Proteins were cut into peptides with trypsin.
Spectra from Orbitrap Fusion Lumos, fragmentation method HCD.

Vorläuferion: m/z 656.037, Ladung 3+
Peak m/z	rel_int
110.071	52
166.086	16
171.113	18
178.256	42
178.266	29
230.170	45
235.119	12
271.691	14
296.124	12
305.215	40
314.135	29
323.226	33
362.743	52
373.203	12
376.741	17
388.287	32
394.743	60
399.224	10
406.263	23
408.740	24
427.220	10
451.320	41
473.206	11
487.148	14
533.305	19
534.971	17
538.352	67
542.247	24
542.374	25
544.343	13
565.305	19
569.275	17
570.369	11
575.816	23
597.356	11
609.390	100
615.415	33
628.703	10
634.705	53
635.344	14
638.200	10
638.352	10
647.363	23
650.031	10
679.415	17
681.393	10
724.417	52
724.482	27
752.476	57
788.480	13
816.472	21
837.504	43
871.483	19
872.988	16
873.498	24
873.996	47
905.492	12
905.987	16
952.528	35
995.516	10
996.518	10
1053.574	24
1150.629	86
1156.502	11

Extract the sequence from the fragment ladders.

Taking the precursor at m/z 656.037 with its charge of 3+, we get a neutral mass of 1965.089 Da.

y series (read from the C-terminus; start 19.018, water plus a proton):
y1 451.320: +432.302 = K(+304.21)
y2 538.352: +87.032 = S
y3 609.390: +71.038 = A
y4 724.417: +115.027 = D
y5 837.504: +113.087 = L/I
y6 952.528: +115.024 = D
y7 1053.574: +101.046 = T
y8 1150.629: +97.055 = P
From the final y ion to the full peptide (MH+): 815.47 = an unassigned stretch

With a proton (1.007) as the starting point, the b ladder from the N-terminus reads:
b? 679.415: +678.408 = an unassigned stretch
b? 816.472: +137.057 = H

So far the sequence reads [678.408 Da]HPTDLDASK[TMTpro], with masses in place of the unread parts. I and L are not distinguished.

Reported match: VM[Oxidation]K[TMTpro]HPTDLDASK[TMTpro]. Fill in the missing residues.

678.408 Da is VM[Oxidation]K[TMTpro], whose residues add up to 678.406.
The whole peptide comes to 1965.085 Da, against 1965.089 measured.

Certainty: 0.99
Annotation: y1 451.32 | y2 538.35 | y3 609.39 | y4 724.42 | y5 837.50 | y6 952.53 | y7 1053.57 | y8 1150.63 | y8^2 575.82 | b3 679.42 | b4 816.47 | b4^2 408.74 | b7^2 565.31 | y9-H2O^2 635.34 | b3-CH4SO 615.42 | b4-CH4SO 752.48 | a4 788.48 | precursor-CH4SO^3 634.71 | precursor-H2O^3 650.03 | int. PTD-H2O 296.12 | int. PTD 314.14 | int. PTDL 427.22 | int. PTDLD 542.25 | immonium H 110.07 | tag ion 305.22